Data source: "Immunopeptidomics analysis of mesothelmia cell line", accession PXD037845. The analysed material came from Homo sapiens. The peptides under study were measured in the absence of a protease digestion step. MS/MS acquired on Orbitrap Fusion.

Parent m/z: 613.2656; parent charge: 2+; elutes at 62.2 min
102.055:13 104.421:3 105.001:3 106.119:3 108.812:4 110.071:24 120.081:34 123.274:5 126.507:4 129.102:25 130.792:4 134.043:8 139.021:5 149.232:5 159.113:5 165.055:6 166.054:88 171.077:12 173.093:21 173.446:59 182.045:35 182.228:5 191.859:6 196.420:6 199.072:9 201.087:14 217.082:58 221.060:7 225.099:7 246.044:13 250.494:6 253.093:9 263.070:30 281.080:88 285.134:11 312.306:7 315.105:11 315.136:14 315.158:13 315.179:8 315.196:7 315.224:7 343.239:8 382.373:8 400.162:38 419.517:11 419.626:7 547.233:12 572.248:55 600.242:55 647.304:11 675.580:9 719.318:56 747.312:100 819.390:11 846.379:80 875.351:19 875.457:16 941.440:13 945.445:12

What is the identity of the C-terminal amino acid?
Methionine [M].

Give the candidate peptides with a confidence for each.
AEFDHFVVDM[+15.9949]
Confidence in the match: 98%

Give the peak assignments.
{"166.054": "y1", "281.080": "y2", "201.087": "b2", "600.242": "b5", "747.312": "b6", "846.379": "b7", "945.445": "b8", "217.082": "y2-CH4SO", "263.070": "y2-H2O", "173.093": "a2", "572.248": "a5", "719.318": "a6", "225.099": "DH-CO internal", "253.093": "DH internal", "285.134": "HF internal", "400.162": "FDH internal", "547.233": "FDHF internal", "102.055": "E immonium", "110.071": "H immonium", "120.081": "F immonium"}

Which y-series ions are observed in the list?
y1 and y2.